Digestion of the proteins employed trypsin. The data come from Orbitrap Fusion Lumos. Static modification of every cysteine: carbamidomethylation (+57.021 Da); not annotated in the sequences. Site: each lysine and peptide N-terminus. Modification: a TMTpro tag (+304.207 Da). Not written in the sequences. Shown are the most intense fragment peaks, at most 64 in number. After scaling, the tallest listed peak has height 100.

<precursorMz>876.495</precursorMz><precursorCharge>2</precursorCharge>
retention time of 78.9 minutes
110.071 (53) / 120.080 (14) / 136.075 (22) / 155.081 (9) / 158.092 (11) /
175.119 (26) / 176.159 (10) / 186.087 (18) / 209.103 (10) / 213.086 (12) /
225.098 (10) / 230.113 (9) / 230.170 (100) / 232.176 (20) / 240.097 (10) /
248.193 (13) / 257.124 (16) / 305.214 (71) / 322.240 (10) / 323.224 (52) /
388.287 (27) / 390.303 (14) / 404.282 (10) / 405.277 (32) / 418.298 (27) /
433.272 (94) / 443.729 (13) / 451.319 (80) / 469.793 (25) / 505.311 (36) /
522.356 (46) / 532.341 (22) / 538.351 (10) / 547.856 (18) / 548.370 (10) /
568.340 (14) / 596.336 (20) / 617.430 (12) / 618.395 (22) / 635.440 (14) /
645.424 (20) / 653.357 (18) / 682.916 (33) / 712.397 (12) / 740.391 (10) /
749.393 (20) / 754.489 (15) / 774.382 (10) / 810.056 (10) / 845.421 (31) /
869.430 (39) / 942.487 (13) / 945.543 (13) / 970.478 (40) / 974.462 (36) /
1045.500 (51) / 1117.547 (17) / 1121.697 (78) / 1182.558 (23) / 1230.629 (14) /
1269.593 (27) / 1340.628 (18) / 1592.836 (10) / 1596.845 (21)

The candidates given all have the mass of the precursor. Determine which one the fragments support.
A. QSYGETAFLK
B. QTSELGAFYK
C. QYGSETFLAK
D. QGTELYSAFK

Pick C, QYGSETFLAK. The b and y ions that match come to 5 for A, 2 for B, 11 for C and 2 for D.

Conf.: 0.99
What each peak is: {"120.080": "imm(F)", "136.075": "imm(Y)", "305.214": "tag ion", "405.277": "a1", "433.272": "b1", "451.319": "y1", "522.356": "y2", "568.340": "a2", "596.336": "b2", "617.430": "y3-H2O", "635.440": "y3", "653.357": "b3", "712.397": "a4", "740.391": "b4", "869.430": "b5", "942.487": "a6", "970.478": "b6", "1117.547": "b7", "1230.629": "b8"}